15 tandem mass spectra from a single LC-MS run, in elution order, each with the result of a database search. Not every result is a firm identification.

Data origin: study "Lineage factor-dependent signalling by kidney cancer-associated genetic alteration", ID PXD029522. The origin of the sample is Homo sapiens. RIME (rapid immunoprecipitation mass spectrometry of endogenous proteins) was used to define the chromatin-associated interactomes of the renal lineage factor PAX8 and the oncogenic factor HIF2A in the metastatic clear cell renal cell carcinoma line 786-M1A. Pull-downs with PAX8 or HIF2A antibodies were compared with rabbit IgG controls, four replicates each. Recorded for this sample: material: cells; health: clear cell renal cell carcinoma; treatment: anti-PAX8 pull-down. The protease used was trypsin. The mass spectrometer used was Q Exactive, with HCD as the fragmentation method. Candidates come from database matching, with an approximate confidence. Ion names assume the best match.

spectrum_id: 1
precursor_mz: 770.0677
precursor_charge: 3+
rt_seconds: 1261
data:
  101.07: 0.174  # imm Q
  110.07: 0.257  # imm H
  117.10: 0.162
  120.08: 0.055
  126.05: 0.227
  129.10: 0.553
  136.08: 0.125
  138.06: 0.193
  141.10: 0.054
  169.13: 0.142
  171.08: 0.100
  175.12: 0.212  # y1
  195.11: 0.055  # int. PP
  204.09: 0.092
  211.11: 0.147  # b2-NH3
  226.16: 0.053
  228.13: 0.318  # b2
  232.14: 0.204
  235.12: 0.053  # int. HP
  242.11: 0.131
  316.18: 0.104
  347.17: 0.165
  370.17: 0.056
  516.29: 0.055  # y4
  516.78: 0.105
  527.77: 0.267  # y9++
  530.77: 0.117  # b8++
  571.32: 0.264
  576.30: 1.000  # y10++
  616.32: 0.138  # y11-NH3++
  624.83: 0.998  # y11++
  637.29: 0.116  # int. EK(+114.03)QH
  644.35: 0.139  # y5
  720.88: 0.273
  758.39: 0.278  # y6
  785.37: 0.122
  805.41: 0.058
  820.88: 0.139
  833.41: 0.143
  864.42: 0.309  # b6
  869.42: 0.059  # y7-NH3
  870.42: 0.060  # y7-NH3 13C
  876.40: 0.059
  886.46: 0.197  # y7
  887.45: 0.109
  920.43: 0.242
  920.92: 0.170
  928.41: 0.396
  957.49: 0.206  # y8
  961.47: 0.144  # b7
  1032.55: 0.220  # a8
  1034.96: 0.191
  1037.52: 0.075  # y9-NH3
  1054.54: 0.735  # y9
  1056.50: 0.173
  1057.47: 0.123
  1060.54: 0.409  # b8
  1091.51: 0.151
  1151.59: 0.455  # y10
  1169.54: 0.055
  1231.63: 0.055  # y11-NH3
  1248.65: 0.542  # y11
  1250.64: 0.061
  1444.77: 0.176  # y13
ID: VQEK(+114.03)QHPVPPPAQNQNQVR (very likely)
Molecular formula: C99H158N32O32

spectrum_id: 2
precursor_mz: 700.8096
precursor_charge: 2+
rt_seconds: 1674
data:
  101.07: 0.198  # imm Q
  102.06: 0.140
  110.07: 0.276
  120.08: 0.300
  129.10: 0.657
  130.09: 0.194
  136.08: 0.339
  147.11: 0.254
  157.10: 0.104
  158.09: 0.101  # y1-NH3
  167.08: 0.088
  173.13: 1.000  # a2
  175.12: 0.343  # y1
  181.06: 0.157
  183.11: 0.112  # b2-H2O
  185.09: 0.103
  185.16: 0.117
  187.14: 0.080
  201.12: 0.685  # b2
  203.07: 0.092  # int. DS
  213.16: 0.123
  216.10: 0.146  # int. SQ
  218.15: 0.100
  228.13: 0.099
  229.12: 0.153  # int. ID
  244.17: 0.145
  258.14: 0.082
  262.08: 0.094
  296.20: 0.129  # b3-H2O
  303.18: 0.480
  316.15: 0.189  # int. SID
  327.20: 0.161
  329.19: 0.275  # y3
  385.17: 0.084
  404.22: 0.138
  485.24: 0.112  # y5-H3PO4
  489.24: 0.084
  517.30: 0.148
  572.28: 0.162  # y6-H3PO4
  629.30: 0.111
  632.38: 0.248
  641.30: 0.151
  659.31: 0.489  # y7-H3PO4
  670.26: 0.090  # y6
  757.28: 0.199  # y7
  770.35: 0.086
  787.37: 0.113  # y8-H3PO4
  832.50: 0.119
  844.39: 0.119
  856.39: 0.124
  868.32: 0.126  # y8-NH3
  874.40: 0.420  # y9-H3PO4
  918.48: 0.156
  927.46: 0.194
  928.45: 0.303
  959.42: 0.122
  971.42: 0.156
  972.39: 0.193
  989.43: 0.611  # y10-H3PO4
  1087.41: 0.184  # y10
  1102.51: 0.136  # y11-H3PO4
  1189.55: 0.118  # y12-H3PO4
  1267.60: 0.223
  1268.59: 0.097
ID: LSIDSQSSSS(+79.97)GPR (likely); LSIDSQSSS(+79.97)SGPR (long shot); LSIDSQSS(+79.97)SSGPR (long shot)
The doubt is over which residue is modified.

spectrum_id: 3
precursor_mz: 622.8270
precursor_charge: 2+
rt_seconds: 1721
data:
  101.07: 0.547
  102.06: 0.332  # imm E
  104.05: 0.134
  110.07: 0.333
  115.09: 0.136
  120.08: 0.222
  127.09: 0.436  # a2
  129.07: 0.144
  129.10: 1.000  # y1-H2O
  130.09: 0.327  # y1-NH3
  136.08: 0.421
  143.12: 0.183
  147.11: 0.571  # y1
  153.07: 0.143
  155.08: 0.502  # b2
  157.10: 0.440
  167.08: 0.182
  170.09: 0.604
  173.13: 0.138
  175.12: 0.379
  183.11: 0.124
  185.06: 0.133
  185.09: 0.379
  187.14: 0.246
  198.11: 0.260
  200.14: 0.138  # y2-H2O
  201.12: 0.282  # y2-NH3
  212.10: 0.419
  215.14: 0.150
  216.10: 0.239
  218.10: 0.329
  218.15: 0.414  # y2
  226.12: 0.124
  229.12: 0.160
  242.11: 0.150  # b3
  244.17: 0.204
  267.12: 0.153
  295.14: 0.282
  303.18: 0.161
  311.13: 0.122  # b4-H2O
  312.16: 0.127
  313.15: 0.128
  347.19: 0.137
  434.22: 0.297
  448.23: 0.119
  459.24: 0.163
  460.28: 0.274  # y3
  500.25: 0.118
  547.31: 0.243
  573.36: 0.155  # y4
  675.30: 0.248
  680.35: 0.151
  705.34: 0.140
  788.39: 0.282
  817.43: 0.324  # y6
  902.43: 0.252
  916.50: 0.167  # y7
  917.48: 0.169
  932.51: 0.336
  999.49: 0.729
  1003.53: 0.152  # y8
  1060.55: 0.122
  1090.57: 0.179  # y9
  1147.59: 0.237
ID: GPSSVEDIK(+114.03)AK (very likely)
Molecular formula: C53H89N13O21

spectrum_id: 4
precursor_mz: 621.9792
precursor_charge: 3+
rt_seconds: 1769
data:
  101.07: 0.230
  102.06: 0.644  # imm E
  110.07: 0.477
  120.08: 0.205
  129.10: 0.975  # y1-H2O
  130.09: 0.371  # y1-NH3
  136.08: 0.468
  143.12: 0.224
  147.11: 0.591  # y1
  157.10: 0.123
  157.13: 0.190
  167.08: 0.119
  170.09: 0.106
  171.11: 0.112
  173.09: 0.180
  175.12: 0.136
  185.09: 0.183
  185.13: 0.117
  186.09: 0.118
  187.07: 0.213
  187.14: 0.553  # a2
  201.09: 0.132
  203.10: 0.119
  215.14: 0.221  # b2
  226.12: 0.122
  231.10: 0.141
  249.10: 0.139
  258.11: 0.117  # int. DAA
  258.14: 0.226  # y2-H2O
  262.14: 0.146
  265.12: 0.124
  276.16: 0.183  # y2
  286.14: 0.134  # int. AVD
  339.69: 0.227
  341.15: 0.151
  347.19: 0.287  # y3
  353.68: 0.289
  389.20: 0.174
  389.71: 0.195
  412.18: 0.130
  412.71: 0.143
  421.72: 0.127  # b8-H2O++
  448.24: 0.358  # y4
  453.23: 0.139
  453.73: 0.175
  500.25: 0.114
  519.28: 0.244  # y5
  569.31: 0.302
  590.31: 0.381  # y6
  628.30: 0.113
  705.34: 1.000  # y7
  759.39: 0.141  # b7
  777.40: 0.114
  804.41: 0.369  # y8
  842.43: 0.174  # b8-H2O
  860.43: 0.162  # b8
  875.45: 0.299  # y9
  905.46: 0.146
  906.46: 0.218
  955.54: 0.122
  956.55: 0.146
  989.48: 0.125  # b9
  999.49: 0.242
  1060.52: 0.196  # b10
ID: TLKGETT(+27.99)TEAVDAATAEK (long shot); TLKGET(+27.99)TTEAVDAATAEK (long shot); (+27.99)-TLKGETTTEAVDAATAEK (long shot)
The doubt is over which residue is modified.

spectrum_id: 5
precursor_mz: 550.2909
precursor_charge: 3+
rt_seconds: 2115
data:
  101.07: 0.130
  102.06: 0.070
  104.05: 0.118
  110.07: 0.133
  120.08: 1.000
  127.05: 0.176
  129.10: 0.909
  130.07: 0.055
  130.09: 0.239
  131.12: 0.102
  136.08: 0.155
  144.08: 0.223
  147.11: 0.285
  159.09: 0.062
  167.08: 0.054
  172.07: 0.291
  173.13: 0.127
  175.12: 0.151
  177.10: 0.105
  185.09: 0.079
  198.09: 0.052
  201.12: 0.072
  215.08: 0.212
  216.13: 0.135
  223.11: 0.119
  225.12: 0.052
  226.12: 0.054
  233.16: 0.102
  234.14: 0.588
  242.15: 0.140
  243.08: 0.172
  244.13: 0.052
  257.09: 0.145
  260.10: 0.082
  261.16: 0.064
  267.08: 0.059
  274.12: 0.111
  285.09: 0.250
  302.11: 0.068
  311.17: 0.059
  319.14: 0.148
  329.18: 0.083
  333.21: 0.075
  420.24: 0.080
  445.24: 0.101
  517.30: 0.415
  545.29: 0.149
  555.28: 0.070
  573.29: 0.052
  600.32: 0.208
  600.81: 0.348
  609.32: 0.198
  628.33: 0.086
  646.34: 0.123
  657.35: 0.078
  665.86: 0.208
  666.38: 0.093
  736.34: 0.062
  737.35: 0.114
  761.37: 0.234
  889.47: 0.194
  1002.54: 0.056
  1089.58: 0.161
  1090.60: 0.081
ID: unknown

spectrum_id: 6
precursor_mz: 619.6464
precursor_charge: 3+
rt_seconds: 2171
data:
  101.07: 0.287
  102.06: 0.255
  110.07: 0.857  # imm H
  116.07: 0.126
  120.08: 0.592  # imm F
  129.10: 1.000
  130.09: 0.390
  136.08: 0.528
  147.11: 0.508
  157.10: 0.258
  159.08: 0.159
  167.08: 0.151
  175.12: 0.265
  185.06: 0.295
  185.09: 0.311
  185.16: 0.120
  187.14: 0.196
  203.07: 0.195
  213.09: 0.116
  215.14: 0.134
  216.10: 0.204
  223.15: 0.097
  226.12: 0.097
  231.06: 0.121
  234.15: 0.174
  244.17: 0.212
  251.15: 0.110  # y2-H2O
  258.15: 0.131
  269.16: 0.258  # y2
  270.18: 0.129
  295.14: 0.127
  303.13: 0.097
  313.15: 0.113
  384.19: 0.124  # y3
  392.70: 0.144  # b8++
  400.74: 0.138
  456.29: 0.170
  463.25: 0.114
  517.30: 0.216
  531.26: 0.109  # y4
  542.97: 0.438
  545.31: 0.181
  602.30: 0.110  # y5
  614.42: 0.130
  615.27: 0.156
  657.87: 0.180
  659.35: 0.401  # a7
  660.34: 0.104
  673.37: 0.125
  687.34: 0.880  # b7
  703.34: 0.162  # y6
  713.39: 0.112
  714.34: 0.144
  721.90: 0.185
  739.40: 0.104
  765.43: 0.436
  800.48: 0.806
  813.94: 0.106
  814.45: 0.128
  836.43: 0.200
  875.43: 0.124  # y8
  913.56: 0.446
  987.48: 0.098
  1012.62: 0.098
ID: STSRPSAPPTTATAFDHL (very likely)
Molecular formula: C80H125N23O28

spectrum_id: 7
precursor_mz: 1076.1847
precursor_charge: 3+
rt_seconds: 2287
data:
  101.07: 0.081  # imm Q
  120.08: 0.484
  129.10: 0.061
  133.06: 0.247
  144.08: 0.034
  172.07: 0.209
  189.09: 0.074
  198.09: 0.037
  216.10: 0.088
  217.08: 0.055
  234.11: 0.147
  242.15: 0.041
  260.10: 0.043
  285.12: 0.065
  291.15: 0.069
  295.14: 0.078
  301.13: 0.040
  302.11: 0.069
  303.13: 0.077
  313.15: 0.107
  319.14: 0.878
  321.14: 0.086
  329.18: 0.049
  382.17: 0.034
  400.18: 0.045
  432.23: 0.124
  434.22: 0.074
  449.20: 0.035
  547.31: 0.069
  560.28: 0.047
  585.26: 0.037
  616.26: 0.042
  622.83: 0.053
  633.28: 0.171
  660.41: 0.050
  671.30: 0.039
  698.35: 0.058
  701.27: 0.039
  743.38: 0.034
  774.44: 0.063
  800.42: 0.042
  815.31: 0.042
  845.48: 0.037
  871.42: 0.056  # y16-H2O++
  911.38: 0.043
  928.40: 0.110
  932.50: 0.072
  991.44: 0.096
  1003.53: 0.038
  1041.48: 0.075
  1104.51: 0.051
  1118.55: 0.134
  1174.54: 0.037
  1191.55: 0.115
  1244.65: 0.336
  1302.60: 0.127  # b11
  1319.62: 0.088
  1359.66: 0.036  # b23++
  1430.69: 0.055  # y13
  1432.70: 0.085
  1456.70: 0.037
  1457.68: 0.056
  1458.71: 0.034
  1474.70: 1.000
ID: EVTEITEIEEEYEISKHAQRESSSSASR via the M+2 peak (toss-up)

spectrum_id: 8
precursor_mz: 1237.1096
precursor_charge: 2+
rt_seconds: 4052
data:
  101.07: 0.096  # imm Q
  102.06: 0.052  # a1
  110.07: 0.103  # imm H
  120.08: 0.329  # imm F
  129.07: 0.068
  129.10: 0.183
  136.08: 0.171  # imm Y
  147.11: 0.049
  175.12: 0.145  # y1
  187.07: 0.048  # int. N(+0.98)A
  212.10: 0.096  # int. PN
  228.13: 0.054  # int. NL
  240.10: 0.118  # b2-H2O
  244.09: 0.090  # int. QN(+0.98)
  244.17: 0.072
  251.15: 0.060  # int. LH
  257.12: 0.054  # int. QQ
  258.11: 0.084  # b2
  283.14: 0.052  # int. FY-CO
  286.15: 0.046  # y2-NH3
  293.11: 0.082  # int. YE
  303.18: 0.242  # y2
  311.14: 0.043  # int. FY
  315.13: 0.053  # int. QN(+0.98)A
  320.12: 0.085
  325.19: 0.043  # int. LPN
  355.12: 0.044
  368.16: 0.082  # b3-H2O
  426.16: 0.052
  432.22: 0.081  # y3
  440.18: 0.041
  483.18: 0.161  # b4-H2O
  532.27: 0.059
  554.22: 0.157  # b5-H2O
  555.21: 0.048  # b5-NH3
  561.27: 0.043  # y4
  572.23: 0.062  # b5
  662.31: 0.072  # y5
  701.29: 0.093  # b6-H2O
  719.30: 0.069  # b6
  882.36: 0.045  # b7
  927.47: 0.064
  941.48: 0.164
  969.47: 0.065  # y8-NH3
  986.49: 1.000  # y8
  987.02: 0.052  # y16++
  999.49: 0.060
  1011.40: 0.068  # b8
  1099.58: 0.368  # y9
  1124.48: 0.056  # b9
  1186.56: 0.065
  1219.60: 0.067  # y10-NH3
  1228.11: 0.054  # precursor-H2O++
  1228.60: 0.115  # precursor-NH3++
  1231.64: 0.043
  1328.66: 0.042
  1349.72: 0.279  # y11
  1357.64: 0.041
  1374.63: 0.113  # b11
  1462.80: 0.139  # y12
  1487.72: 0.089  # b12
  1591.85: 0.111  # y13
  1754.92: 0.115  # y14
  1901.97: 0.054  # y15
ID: EQQN(+0.98)AFYEILHLPNLTEEQR (very likely)
Molecular formula: C109H165N29O37

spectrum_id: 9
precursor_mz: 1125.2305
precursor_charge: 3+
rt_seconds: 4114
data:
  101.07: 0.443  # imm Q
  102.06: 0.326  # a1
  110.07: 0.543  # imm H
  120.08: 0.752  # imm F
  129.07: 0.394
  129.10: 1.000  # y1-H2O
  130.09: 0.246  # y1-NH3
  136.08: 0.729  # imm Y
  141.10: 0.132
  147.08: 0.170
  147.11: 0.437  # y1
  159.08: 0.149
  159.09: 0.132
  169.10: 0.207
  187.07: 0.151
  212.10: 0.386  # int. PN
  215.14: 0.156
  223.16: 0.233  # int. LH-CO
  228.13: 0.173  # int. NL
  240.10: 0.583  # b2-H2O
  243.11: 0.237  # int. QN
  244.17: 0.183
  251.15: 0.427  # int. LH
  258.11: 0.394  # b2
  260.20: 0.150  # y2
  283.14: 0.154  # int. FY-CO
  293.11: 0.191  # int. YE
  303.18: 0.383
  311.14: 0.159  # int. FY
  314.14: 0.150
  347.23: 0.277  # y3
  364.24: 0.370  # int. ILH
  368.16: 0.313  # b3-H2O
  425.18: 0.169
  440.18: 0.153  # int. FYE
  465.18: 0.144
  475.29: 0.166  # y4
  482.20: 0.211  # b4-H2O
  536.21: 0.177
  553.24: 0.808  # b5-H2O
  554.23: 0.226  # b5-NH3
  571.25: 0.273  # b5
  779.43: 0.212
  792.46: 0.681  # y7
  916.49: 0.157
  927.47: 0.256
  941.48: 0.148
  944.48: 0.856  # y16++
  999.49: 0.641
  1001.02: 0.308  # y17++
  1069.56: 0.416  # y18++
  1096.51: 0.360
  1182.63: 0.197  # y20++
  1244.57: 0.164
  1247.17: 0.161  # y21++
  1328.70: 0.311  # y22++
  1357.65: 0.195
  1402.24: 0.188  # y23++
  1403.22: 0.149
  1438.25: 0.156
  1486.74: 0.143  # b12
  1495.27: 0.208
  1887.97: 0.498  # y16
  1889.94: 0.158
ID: EQQNAFYEILHLPNLNEEQRN(+0.98)GFIQSLK (likely)

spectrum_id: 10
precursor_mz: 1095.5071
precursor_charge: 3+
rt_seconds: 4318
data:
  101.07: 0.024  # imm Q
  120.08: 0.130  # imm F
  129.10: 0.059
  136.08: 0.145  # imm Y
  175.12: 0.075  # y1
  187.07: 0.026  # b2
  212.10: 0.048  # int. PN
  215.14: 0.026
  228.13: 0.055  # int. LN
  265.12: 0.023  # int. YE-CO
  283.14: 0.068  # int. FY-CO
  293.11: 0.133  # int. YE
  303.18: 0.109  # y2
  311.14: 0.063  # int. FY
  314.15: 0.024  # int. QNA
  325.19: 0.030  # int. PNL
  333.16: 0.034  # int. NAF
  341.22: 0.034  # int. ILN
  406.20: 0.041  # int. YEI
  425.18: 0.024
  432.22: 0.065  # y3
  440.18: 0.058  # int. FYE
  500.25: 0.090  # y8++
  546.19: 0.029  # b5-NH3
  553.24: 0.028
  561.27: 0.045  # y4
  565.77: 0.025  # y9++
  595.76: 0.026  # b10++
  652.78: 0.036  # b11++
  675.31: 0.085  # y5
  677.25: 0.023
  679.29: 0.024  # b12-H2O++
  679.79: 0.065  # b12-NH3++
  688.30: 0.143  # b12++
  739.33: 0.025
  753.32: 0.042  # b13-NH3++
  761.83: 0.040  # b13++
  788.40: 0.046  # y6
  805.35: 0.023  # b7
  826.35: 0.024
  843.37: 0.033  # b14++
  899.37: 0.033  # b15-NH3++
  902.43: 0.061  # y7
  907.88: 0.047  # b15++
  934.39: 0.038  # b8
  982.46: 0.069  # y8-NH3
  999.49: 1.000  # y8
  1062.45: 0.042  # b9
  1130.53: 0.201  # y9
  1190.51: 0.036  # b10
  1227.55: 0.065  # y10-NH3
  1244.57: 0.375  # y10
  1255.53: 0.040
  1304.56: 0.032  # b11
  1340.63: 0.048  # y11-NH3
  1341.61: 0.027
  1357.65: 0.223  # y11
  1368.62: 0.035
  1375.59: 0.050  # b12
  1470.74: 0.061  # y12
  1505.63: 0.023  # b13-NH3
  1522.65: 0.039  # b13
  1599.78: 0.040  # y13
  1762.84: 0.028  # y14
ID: ADN(+0.98)NFNKEQQNAFYEILNMPNLNEEQR (toss-up); ADNN(+0.98)FNKEQQNAFYEILNMPNLNEEQR (long shot); ADNNFN(+0.98)KEQQNAFYEILNMPNLNEEQR (long shot)
The doubt is over which residue is modified.

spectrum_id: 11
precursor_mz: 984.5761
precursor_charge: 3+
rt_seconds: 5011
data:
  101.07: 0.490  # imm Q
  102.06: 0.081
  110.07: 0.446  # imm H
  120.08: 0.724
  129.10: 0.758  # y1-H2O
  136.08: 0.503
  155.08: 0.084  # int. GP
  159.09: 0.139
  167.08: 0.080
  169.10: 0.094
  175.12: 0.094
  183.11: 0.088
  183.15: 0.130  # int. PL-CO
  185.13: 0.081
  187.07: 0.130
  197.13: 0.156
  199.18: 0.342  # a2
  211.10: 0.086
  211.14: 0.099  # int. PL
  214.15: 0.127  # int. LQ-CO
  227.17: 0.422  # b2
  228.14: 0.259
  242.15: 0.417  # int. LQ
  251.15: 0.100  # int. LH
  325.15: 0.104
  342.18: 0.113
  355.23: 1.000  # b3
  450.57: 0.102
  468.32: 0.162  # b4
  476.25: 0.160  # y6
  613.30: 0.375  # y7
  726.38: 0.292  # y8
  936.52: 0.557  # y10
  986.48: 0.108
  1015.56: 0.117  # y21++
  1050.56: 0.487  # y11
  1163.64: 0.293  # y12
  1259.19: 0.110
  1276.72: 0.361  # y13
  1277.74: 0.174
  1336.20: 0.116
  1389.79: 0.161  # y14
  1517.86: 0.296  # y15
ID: ILQLLNNLGPSASLQLLLNPLLHGSAGGK (very likely)
Molecular formula: C133H227N37O38

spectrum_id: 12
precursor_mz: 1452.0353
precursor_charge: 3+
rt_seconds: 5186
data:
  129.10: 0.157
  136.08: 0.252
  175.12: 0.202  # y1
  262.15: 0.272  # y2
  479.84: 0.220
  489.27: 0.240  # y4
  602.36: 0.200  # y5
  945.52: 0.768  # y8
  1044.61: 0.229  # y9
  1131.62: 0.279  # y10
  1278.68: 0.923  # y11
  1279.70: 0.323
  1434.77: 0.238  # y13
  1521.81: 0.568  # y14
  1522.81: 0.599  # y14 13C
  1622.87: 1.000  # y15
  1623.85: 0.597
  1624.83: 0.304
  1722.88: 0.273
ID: TGMGSDQEDSKPITLDTTDFQESFVTSGVFSVTELIQVSR via the M+2 peak (very likely)
Molecular formula: C187H295N47O70S

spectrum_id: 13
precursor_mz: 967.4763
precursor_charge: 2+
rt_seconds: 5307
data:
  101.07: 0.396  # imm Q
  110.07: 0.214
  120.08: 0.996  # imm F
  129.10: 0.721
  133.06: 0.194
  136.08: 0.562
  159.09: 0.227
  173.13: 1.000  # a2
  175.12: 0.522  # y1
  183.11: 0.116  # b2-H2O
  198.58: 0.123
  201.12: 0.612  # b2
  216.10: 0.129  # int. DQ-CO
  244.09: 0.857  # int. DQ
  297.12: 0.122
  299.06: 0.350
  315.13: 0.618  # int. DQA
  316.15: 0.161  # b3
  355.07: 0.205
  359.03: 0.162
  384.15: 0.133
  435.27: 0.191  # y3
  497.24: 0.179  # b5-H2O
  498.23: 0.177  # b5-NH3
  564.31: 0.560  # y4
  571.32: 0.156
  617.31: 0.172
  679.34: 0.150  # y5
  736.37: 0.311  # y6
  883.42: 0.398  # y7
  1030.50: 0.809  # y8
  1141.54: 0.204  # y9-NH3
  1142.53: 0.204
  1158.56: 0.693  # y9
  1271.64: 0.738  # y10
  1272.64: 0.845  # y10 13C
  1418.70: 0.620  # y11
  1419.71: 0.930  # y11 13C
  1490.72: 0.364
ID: SIDQAFLQFFGDEFLR via the M+1 peak (likely); SIDQ(+0.98)AFLQFFGDEFLR (long shot)

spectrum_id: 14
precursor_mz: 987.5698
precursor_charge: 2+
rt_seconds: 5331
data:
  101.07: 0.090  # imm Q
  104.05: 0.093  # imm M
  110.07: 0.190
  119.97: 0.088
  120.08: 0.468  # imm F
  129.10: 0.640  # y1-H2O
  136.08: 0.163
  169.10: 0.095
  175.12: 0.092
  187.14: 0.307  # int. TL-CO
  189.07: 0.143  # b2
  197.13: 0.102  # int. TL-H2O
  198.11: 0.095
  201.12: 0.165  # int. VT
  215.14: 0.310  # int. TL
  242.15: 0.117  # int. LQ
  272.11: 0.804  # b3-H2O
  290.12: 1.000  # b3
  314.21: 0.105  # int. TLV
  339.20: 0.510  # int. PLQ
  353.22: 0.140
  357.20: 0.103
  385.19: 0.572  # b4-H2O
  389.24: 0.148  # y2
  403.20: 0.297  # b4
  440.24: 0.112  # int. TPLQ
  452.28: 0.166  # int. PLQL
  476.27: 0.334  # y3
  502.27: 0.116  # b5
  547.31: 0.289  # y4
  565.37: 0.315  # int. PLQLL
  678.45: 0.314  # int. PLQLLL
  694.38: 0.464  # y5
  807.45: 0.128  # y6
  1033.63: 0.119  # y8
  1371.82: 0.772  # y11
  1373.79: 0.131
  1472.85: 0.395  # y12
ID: GMTLVTPLQLLLFASK(+114.03)K (very likely)
Molecular formula: C92H156N20O25S

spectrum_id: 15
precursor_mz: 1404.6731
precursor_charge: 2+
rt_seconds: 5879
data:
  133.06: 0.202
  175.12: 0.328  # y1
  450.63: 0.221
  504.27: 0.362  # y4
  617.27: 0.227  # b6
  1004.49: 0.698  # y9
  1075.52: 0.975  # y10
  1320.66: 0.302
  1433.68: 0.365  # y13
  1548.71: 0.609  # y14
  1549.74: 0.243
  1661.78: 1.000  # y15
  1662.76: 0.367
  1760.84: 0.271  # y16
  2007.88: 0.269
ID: ASTLDEIADMVLDNMIASGQLDESIR via the M+1 peak (very likely)
Molecular formula: C116H195N31O45S2